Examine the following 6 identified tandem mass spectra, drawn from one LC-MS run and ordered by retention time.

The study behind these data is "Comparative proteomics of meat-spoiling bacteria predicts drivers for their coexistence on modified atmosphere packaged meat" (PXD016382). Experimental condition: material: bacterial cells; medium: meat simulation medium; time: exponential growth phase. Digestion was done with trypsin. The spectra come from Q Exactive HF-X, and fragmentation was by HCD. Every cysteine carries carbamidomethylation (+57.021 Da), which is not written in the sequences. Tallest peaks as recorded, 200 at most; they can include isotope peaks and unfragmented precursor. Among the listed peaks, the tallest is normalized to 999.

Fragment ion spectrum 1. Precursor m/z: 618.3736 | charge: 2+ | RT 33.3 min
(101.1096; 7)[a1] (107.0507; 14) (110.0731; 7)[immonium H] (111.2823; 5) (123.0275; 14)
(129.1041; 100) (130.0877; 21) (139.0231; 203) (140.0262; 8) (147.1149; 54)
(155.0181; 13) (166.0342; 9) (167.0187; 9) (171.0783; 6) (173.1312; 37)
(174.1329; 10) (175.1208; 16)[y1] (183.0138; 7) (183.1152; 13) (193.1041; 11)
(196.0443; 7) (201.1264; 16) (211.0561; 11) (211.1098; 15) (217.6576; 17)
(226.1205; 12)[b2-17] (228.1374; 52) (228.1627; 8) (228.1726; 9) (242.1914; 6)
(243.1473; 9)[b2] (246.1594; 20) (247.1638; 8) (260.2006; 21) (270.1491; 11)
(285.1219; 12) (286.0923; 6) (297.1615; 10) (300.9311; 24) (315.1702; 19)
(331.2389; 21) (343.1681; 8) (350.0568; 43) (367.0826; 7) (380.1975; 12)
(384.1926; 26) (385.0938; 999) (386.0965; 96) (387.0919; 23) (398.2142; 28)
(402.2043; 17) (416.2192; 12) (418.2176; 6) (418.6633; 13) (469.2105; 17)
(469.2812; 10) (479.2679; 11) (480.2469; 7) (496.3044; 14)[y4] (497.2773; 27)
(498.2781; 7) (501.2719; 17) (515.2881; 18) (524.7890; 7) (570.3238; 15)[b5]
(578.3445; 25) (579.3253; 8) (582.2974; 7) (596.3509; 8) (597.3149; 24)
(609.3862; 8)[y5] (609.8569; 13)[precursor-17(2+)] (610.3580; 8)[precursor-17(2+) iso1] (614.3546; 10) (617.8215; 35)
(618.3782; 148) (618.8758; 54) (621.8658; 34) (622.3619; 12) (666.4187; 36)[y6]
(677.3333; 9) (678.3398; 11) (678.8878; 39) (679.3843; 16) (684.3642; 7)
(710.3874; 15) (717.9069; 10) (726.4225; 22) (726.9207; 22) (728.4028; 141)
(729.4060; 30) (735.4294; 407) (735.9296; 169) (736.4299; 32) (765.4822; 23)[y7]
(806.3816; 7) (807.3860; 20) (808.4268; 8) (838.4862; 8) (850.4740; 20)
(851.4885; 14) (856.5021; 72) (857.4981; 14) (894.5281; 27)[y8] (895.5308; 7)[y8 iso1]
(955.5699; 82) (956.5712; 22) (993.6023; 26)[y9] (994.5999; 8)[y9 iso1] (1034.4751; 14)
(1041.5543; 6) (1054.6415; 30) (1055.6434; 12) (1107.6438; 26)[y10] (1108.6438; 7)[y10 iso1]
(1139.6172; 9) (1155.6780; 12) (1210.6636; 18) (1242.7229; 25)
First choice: KNVEVGIAHIR
Match confidence: very likely, 90%
Modified residues: none
Elemental formula: C54H94N18O15
Mass error: +14.6 ppm
Protein: Small ribosomal subunit protein uS11 (rpsK, A0AAW9K0P6)
Species: Carnobacterium maltaromaticum

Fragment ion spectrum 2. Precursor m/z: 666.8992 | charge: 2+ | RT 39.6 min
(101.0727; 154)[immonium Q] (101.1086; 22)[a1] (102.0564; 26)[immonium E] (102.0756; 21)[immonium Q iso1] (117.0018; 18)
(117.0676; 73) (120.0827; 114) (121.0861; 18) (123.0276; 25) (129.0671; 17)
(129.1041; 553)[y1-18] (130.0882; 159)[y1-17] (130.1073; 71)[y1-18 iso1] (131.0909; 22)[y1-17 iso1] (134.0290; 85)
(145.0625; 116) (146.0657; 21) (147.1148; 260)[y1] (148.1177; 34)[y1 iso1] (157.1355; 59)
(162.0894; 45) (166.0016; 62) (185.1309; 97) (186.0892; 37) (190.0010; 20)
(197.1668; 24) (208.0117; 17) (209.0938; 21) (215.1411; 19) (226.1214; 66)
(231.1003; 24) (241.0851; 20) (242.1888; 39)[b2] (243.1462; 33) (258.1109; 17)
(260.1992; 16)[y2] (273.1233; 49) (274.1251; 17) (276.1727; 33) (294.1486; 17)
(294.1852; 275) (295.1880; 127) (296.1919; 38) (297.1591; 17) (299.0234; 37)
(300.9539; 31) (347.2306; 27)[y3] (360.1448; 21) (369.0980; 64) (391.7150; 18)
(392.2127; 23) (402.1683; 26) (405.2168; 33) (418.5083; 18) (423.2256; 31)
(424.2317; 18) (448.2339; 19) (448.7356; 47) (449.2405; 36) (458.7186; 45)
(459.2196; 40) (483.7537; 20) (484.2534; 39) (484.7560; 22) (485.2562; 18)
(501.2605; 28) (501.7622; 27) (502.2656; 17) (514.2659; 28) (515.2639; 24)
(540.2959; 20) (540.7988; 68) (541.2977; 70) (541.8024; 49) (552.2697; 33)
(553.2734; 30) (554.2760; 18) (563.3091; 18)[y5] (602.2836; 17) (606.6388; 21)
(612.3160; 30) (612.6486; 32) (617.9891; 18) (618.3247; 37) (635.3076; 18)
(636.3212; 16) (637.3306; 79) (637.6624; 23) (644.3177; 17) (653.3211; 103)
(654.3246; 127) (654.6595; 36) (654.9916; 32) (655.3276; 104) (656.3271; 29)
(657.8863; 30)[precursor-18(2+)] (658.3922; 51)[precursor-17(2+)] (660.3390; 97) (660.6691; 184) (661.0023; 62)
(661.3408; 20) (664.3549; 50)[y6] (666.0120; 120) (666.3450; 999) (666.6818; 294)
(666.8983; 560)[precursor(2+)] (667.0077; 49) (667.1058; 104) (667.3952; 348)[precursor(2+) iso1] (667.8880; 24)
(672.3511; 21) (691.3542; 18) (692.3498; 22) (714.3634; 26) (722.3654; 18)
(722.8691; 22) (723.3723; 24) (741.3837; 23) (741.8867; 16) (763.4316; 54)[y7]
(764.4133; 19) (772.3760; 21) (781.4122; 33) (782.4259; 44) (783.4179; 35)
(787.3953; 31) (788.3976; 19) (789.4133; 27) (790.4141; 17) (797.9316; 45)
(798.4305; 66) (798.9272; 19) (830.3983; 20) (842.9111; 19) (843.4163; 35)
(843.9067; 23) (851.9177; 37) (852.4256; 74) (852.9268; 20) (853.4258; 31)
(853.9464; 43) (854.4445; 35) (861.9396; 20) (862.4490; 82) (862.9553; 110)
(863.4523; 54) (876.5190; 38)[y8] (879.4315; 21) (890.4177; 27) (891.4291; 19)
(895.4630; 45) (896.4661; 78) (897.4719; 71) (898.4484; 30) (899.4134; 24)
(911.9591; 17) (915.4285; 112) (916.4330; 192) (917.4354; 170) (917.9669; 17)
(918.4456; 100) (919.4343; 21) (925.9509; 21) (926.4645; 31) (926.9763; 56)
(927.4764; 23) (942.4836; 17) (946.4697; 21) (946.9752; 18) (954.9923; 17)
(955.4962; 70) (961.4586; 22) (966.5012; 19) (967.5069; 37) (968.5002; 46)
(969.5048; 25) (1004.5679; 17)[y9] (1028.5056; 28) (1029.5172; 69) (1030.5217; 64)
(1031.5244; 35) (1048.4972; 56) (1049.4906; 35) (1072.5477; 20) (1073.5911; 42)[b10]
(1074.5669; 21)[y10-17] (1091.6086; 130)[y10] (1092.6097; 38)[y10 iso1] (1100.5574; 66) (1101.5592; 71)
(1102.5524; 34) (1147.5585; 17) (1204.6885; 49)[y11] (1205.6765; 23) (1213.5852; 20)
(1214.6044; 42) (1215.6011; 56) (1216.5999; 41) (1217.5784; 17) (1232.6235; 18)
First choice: KLSQLVTSESLK
Match confidence: very likely, 90%
Modified residues: none
Elemental formula: C58H105N15O20
Mass error: +13.4 ppm
Protein: Penicillin-binding transpeptidase domain-containing protein (RAK27_00965, A0AAW9JLF4)
Species: Carnobacterium maltaromaticum

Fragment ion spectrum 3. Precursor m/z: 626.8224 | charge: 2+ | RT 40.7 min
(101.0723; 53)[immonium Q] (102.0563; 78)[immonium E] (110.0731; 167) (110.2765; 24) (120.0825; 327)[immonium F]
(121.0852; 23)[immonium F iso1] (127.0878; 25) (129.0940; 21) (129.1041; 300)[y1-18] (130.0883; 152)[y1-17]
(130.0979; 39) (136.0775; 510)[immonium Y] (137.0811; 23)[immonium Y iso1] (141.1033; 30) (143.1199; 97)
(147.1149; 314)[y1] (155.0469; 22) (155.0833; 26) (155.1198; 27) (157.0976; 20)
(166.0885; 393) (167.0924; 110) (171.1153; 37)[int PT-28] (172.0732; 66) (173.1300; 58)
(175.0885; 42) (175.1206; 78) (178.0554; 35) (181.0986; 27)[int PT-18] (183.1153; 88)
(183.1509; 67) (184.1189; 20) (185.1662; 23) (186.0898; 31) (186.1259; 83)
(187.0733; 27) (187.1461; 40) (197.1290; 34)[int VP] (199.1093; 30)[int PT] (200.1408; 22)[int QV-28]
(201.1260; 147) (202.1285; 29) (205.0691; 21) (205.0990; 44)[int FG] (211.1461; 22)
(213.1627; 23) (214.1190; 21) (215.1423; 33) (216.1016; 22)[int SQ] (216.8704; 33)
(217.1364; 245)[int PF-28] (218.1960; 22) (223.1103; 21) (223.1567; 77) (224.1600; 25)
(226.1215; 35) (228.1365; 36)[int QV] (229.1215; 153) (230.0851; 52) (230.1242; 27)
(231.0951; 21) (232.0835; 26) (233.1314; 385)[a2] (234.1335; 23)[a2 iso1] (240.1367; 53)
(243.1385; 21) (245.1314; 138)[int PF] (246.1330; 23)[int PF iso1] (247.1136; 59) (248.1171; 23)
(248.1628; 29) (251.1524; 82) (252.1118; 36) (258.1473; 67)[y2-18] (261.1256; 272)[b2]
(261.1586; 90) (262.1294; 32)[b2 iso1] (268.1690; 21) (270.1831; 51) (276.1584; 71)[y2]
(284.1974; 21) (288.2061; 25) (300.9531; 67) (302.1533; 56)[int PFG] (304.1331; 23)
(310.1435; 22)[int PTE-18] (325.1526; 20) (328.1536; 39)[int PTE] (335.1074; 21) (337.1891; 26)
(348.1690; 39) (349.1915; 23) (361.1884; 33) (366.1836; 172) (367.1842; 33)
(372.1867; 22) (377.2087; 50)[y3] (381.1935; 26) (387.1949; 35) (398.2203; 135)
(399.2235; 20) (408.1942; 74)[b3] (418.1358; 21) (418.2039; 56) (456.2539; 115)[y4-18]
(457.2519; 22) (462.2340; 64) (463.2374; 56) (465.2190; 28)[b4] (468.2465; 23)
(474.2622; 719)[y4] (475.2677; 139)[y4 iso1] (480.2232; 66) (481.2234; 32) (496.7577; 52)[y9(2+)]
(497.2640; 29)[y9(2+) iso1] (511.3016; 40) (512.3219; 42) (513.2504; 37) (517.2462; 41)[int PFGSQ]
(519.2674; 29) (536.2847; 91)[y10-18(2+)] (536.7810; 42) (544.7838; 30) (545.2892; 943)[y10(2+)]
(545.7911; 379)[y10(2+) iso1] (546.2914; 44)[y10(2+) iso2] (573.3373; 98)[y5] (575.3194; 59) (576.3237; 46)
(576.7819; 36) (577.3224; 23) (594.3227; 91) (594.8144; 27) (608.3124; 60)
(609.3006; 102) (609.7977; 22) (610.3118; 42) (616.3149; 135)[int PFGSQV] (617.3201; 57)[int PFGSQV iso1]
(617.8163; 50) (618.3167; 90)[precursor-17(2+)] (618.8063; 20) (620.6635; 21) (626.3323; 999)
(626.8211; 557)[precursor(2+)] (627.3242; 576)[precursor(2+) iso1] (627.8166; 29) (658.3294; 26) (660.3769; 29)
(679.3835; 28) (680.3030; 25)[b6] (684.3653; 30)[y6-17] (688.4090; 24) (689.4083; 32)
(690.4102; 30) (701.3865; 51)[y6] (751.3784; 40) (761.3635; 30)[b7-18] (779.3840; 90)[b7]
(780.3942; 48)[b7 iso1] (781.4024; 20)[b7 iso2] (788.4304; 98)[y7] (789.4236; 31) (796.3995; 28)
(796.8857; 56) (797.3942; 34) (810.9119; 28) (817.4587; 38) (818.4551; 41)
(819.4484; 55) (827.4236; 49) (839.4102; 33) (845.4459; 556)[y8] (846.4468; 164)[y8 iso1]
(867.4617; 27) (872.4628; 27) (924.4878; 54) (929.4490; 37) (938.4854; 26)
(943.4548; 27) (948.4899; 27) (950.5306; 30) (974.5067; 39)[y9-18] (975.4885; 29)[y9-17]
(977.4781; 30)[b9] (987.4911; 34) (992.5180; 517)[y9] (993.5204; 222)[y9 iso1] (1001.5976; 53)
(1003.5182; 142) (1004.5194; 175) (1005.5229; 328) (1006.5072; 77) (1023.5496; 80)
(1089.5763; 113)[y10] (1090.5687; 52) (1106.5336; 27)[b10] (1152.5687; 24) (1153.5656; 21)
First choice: YPFGSQVPTEK
Match confidence: near certain, 99%
Modified residues: none
Elemental formula: C58H85N13O18
Mass error: +13.3 ppm
Protein: GntR family transcriptional regulator (RAK27_10330, A0AAW9JUV6)
Species: Carnobacterium maltaromaticum
Probable co-eluting peptide: VM[Oxidation]GEELLTGER [z=2] - y1 175.1206, b2 247.1136, y3 361.1884, y4 462.2340, y5 575.3194, y6 688.4090, y9 1003.5182

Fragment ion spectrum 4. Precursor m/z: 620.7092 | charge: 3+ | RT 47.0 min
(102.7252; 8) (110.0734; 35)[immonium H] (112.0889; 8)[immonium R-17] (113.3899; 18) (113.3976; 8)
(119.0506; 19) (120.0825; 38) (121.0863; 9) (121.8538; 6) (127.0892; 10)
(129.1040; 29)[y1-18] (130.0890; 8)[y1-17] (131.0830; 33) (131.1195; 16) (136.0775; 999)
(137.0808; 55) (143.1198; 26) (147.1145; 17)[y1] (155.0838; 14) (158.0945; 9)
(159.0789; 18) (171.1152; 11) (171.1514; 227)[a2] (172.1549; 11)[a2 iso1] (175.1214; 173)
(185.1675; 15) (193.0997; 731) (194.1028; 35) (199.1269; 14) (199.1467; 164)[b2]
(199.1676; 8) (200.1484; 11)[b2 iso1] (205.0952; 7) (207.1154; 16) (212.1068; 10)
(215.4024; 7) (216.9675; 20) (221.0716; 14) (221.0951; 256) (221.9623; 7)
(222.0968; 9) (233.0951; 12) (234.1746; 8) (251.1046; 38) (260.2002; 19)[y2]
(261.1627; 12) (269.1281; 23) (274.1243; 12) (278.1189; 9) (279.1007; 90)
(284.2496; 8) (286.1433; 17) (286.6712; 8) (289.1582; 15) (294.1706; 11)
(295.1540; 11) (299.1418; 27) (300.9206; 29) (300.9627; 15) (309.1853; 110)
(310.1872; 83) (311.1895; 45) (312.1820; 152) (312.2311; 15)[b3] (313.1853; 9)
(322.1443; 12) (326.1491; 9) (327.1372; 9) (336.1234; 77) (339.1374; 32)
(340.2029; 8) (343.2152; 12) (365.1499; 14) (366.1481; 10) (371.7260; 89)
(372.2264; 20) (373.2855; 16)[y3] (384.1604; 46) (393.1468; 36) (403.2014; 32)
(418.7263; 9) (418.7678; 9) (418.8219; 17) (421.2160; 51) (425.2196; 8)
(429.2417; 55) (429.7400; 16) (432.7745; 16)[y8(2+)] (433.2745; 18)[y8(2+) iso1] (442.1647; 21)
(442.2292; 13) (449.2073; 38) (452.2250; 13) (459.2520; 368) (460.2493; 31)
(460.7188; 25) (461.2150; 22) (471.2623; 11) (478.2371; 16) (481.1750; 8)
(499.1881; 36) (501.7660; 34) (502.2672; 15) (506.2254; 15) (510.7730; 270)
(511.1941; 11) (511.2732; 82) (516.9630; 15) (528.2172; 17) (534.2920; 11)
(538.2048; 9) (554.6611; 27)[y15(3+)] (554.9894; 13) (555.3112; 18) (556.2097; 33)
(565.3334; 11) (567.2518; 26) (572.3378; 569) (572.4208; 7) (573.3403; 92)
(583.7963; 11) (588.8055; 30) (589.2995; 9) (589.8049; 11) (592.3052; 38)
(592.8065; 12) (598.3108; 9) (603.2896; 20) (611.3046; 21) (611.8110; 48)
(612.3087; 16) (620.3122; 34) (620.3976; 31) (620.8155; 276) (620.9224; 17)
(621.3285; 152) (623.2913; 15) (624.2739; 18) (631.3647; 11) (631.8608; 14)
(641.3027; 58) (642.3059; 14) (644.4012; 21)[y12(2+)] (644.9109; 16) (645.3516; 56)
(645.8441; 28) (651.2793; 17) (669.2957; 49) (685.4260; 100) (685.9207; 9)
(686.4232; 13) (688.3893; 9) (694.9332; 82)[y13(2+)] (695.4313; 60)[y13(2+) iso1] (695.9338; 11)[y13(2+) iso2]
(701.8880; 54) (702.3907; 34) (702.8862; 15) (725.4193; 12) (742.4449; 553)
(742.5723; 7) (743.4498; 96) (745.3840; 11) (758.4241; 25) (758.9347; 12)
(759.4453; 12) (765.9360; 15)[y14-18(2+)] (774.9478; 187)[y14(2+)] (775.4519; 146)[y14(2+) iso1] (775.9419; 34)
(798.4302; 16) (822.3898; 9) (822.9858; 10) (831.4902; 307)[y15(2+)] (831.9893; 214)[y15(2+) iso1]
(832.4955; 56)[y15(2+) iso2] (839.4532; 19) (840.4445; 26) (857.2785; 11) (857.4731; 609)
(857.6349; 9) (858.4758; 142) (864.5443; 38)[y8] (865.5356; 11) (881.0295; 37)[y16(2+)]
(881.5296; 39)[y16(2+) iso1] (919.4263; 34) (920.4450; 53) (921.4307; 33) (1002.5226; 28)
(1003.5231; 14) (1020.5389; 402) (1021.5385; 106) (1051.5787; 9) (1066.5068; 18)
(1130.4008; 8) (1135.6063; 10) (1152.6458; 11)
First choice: VVICTGRPLPGVTHLLK
Match confidence: very likely, 90%
Modified residues: only the fixed ones
Elemental formula: C84H146N24O21S
Mass error: +13.0 ppm
Protein: Sugar-phosphatase (yidA, A0AAW9JZ61)
Species: Carnobacterium maltaromaticum
Probable co-eluting peptide: GYYDGIIFHR [z=2] - y1 175.1214, b2 221.0951, y2 312.1820, b3 384.1604, y3 459.2520, b4 499.1881, b5 556.2097, y4 572.3378, b6 669.2957, y5 685.4260, y6 742.4449, y7 857.4731, y8 1020.5389, b9 1066.5068

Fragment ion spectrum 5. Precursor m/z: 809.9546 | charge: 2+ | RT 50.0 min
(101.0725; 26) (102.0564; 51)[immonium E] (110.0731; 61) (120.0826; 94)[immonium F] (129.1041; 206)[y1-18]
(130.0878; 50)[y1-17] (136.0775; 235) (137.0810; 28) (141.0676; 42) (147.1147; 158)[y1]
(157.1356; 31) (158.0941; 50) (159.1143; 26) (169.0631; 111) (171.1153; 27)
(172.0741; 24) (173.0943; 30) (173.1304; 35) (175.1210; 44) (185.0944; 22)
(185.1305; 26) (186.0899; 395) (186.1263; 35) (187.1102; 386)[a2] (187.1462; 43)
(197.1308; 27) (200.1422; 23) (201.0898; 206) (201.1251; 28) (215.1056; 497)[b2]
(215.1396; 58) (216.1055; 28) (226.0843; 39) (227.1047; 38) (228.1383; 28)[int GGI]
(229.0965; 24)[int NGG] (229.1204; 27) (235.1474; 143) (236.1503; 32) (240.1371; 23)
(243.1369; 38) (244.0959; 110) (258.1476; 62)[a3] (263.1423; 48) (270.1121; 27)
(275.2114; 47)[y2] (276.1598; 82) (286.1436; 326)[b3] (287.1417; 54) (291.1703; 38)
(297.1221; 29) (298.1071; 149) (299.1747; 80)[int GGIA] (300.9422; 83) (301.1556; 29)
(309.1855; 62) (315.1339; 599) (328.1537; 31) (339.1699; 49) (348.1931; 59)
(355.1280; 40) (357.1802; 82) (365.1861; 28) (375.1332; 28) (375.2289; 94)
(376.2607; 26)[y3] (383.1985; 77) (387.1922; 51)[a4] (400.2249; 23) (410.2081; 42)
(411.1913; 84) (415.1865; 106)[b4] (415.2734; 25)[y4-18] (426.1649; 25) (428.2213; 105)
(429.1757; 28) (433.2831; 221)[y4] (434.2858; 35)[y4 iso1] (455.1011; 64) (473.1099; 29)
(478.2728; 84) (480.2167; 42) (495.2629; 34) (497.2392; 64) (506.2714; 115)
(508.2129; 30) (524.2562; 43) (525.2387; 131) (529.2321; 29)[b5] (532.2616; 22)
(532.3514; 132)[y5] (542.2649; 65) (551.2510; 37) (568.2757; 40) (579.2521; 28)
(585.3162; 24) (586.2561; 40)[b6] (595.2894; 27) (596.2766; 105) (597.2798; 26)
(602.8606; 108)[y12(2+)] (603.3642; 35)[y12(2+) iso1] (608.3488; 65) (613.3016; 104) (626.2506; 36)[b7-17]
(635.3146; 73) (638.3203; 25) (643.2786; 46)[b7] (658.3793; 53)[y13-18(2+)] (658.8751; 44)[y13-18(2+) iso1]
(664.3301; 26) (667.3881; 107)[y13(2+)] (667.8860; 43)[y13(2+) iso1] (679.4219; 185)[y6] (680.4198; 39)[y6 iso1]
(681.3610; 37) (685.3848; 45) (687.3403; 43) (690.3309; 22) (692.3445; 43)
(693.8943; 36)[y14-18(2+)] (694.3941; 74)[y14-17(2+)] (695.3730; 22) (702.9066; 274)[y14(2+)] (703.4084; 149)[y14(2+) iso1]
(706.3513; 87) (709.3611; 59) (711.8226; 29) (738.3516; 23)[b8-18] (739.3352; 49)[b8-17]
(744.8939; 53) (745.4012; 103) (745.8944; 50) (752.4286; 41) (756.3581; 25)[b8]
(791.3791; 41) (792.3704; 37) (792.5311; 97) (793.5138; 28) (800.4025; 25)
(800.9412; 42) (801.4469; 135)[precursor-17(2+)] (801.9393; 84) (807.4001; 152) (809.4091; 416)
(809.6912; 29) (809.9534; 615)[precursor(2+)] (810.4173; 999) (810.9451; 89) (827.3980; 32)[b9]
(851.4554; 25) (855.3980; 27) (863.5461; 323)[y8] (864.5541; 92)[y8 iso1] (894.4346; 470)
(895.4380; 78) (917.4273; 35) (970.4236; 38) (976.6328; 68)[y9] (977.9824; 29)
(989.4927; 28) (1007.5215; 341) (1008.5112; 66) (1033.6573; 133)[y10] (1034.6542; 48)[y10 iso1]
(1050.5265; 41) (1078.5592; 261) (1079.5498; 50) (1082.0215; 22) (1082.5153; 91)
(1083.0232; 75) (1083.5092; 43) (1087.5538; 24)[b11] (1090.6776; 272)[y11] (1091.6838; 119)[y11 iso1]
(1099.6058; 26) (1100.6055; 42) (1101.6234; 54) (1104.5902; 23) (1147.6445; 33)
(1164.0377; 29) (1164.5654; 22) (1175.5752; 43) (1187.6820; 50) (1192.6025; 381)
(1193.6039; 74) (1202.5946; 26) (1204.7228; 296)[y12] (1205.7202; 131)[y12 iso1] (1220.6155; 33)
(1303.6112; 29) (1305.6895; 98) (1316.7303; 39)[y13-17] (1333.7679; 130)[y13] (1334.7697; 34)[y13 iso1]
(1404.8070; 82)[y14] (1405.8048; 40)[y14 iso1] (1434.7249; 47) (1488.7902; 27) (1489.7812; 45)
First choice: DVAENGGIALFVGTKK
Match confidence: near certain, 99%
Modified residues: none
Elemental formula: C72H119N19O23
Mass error: +13.6 ppm
Protein: Small ribosomal subunit protein uS2 (rpsB, A0AAW9K438)
Species: Carnobacterium maltaromaticum
Probable co-eluting peptide: ANELNALSTAEMVEK [z=2] - b2 186.0899, y2 276.1598, b3 315.1339, y3 375.2289, b4 428.2213, y4 506.2714, b5 542.2649, b6 613.3016, y5 635.3146, y6 706.3513, y7 807.4001, y8 894.4346, y9 1007.5215, y10 1078.5592, y11 1192.6025, y12 1305.6895

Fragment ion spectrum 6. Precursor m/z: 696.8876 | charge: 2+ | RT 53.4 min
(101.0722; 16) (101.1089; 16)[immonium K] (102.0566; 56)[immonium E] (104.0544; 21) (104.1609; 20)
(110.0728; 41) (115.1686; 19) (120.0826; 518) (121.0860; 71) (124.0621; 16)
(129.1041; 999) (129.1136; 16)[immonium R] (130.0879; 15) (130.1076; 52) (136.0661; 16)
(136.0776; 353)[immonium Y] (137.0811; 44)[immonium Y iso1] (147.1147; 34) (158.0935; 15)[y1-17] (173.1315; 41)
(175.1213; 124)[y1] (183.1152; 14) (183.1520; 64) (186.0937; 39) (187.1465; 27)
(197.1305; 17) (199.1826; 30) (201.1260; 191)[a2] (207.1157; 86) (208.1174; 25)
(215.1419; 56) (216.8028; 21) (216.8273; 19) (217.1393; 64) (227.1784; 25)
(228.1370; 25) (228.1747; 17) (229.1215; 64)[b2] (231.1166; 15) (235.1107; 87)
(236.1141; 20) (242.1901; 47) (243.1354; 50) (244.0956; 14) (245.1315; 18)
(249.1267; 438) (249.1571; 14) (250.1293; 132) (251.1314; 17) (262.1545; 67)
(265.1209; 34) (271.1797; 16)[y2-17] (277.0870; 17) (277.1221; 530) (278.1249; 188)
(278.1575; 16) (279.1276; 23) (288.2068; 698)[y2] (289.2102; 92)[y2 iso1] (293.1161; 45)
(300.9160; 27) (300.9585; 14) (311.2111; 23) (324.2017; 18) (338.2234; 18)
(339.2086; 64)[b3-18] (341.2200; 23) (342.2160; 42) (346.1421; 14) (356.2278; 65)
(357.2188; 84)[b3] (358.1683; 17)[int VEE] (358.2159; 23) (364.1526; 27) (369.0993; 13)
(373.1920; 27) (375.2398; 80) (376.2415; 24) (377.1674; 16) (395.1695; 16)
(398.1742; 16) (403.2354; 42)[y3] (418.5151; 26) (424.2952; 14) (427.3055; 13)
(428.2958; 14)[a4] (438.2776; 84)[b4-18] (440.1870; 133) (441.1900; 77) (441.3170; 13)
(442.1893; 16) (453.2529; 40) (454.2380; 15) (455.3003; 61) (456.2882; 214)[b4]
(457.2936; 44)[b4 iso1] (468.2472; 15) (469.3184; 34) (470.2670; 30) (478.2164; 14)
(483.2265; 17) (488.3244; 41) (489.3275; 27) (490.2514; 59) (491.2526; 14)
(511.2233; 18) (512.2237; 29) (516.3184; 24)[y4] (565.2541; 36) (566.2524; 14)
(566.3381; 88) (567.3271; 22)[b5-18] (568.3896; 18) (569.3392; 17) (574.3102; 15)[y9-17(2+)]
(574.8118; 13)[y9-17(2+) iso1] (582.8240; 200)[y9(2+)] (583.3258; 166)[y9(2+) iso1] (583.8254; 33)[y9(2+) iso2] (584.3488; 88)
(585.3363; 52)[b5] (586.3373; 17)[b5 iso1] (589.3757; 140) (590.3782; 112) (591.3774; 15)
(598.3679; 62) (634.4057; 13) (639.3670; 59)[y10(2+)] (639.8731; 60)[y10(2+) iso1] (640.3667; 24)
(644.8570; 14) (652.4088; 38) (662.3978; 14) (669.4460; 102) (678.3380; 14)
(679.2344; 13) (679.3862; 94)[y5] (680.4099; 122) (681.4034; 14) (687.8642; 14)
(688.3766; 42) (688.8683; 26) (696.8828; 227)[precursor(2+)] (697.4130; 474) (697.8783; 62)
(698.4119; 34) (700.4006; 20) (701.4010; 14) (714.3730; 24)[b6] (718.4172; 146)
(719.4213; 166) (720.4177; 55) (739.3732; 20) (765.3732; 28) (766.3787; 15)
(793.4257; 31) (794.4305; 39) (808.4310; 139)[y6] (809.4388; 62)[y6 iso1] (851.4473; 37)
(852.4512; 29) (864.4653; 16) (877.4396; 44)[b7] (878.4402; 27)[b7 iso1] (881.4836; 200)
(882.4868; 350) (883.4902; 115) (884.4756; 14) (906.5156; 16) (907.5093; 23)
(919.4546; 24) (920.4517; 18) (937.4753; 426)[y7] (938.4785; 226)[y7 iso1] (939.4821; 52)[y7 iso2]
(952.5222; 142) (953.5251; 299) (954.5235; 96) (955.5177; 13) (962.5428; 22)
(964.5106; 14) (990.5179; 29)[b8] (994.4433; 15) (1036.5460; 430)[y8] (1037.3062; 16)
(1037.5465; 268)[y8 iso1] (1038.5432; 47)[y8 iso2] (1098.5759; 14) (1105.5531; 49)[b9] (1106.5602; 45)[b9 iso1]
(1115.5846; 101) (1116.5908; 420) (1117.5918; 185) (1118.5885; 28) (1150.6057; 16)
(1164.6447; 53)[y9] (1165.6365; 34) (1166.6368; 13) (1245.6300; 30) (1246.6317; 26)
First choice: DLKVEEYLDLR
Match confidence: very likely, 90%
Modified residues: none
Elemental formula: C62H101N15O21
Mass error: +22.2 ppm
Protein: Proline--tRNA ligase (proS, A0AAW9JR97)
Species: Carnobacterium maltaromaticum